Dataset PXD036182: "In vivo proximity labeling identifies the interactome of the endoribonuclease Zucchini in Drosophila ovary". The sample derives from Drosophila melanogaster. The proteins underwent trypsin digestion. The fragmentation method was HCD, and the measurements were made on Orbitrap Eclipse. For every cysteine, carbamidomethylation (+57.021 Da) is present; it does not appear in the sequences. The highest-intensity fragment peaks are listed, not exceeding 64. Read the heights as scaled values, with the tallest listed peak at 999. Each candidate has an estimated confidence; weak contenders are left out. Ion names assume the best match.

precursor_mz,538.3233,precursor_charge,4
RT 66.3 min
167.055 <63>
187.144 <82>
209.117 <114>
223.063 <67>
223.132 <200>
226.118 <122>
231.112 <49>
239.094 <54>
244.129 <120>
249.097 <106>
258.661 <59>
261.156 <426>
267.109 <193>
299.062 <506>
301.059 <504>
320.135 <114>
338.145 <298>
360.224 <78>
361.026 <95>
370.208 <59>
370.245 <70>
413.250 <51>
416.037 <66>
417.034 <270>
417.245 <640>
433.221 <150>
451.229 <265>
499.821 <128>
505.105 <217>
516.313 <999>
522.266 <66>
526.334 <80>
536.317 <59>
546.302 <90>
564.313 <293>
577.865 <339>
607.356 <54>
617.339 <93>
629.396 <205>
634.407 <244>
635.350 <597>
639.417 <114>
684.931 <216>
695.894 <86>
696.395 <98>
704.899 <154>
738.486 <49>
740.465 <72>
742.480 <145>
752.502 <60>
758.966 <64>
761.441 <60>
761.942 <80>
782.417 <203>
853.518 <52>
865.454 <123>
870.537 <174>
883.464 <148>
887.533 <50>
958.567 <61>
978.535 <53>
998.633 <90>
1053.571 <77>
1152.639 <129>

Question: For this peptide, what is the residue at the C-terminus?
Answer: K, that is, lysine.

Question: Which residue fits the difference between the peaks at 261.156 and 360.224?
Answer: The separation is 99.068, consistent with valine (V) at residue mass 99.068.

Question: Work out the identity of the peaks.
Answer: y2 = 261.156; y3 = 360.224; y4 = 417.245; y5 = 516.313; y5++ = 258.661; y6 = 629.396; y7 = 742.480; y8 = 870.537; y9 = 998.633; y9++ = 499.821; y11++ = 577.865; y12++ = 634.407; y13++ = 684.931; b2 = 267.109; b3 = 338.145; b4 = 451.229; b4++ = 226.118; b5 = 564.313; b6 = 635.350; b7 = 782.417; b8 = 883.464; b10 = 1053.571; b11 = 1152.639; b13++ = 704.899; b14++ = 761.441; y2-NH3 = 244.129; y8-NH3 = 853.518; b2-H2O = 249.097; b3-H2O = 320.135; b4-H2O = 433.221; b5-H2O = 546.302; b6-H2O = 617.339; b8-H2O = 865.454; b9-H2O = 978.535; b13-H2O++ = 695.894; a5 = 536.317; a6 = 607.356; internal VGVN = 370.208; internal KQL = 370.245; internal GVKQ = 413.250; b13-H2O++ iso1 = 696.395; b14++ iso1 = 761.942

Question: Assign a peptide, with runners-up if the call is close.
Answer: EHALLAFTLGVKQLIVGVNK (99%)

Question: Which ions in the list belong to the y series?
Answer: y2, y3, y4, y5, y6, y7, y8, y9, y11, y12 and y13.

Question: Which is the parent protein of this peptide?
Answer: Elongation factor 1-alpha 1 (eEF1alpha1, P08736), residues 135 to 154; it is shared, with other genes numbering 1.

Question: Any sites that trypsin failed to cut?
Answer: Missed cleavage count: 1; located after K12.